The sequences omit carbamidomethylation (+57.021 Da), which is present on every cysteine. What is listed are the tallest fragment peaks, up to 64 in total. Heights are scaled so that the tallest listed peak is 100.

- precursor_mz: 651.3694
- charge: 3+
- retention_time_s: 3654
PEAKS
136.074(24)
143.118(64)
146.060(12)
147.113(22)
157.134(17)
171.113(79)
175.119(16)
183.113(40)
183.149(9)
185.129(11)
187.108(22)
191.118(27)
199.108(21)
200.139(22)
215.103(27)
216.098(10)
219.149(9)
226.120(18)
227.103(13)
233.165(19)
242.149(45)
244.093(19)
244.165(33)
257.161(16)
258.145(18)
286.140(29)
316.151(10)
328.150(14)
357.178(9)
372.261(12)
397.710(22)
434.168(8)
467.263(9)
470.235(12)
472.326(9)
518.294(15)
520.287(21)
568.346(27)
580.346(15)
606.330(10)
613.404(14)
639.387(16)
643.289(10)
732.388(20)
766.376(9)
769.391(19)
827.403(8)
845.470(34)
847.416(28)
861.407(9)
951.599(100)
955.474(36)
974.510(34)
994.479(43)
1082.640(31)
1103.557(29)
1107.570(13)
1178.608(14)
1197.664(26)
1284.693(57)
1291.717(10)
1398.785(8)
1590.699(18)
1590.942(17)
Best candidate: VAAVDVLSDMPQLQIKPK
Confidence: 99%
Calculated mass: 1951.0812 Da
Precursor mass error: +2.6 ppm
Explained intensity: 39%
Backbone bonds with an ion: 10 of 17
Organism: Schistosoma mansoni
Assigned peaks:
951.599  y8
171.113  b2
143.118  a2
1284.693  y11
242.149  b3
244.165  y2
1082.640  y9
286.140  AVD internal
1197.664  y10
147.113  y1
580.346  PQLQI internal
613.404  y5
372.261  y3
316.151  LSD internal
357.178  AAVD internal
467.263  PQLQ internal

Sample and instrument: The sample material stems from Schistosoma mansoni. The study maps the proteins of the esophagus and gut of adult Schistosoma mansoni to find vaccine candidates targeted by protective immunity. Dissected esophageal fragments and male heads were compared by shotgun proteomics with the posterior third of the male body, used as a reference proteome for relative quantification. Peptides were generated by digestion with trypsin.